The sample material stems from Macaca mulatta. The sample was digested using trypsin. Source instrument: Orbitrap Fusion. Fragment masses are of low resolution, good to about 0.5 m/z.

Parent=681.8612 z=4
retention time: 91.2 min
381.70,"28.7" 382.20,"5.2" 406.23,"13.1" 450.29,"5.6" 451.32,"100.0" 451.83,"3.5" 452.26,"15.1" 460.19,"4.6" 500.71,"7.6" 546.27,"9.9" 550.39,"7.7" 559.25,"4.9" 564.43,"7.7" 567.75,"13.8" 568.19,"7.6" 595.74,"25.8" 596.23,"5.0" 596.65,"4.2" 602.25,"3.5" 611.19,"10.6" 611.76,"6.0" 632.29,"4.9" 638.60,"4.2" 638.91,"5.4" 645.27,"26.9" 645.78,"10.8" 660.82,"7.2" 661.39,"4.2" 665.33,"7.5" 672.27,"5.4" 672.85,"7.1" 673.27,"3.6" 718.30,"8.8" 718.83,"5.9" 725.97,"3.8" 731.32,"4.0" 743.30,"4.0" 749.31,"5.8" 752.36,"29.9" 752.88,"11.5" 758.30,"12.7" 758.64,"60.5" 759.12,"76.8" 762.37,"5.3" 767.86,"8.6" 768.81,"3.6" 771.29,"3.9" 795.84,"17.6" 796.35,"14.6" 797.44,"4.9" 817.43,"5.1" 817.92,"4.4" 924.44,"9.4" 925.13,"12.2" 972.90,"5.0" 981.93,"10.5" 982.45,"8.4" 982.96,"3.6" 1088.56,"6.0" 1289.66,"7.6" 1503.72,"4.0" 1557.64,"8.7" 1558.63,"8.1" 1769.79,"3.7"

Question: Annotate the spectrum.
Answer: y1 = 451.32; y2 = 550.39; y3 = 665.33; y4 = 762.37; y4(2+) = 381.70; y7(2+) = 567.75; y8(2+) = 611.19; y9(2+) = 660.82; y10(2+) = 718.30; y11(2+) = 767.86; y12(2+) = 817.43; b1 = 406.23; b3 = 632.29; b4 = 731.32; b7(2+) = 546.27; b8(2+) = 595.74; b9 = 1289.66; b9(2+) = 645.27; b11 = 1503.72; b11(2+) = 752.36; b12(2+) = 795.84; b14(2+) = 924.44; b15(2+) = 981.93; y11-H2O(2+) = 759.12

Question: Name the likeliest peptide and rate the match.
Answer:
  (+304.21)-TPEVTC(+57.02)VVVDVSQEDPDVK(+304.21) (99%)